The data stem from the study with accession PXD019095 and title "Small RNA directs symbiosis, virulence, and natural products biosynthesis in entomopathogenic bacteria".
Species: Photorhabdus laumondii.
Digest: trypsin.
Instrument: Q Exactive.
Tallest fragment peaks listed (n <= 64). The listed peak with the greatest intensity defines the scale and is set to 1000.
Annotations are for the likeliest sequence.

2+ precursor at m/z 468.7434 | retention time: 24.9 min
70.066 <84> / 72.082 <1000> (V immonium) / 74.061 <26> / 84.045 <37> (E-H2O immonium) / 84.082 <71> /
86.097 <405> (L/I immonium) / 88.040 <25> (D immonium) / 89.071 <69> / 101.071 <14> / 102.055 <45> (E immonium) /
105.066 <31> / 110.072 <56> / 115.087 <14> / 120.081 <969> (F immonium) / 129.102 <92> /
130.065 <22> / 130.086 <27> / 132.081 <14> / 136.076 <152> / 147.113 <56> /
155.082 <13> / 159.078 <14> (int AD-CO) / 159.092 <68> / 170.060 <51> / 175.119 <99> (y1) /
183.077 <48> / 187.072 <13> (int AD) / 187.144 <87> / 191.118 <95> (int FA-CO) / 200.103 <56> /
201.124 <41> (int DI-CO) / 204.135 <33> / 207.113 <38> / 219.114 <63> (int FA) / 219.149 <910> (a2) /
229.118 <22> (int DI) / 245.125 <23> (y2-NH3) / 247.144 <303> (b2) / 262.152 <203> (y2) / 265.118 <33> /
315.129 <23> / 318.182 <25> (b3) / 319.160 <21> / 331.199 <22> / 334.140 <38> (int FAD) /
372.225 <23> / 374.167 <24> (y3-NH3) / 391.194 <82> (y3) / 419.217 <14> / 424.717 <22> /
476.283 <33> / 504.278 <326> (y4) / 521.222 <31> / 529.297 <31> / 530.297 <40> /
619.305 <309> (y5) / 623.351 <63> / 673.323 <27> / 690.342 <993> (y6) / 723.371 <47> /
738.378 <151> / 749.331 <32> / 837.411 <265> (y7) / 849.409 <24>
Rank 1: VFADIESR
Match confidence: 99%
Monoisotopic mass: 935.4712 Da
Precursor error: +1.1 ppm
Matched intensity: 78%
Bonds covered: 7 of 7
Protein: Dihydrofolate synthase/folylpolyglutamate synthase (folC, A0A6L9JQM3)
Position in protein: 109-116
Probably co-isolated: AQDFSLTR (2+, m/z 469.24): b2 200.103, b3 315.129, y4 476.283, y5 623.351, y6 738.378